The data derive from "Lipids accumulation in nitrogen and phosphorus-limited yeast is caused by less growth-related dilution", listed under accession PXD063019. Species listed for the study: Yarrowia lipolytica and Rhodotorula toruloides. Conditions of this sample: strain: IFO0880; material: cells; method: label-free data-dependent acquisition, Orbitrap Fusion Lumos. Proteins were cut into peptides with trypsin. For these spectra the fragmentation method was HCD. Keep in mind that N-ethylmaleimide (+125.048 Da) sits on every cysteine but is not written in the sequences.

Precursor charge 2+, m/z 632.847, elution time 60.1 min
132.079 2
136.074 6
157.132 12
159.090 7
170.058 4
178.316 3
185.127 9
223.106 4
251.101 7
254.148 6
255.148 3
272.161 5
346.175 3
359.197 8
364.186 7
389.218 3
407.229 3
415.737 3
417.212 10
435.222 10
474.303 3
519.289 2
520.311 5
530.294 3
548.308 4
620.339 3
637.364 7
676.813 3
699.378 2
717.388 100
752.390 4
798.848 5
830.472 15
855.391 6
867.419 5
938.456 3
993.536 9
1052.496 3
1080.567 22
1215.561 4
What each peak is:
y5 519.289
y6 +T 620.339
y7 +P 717.388
y7 2+ 359.197
y8 +L 830.472
y8 2+ 415.737
y9 +Y 993.536
y10 +S 1080.567
b2 +AL 185.127
b3 +S 272.161
b4 +Y 435.222
b5 +L 548.308
y7-H2O 699.378
y8-NH3 2+ 407.229
b3-H2O 254.148
b4-H2O 417.212
b5-H2O 530.294
a2 157.132
a5 520.311
internal SY-CO 223.106
internal SY 251.101
internal LSY-H2O 346.175
internal LSY 364.186
imm(Y) 136.074
Rank 1: ALSYLPTGLSSR [99%]
Modified residues: none; Explained intensity: 80%; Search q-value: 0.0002; Neutral mass: 1263.679 Da; Termini: one end was not made by the enzyme; Residues the ladder does not order: A1-L2, G8-R12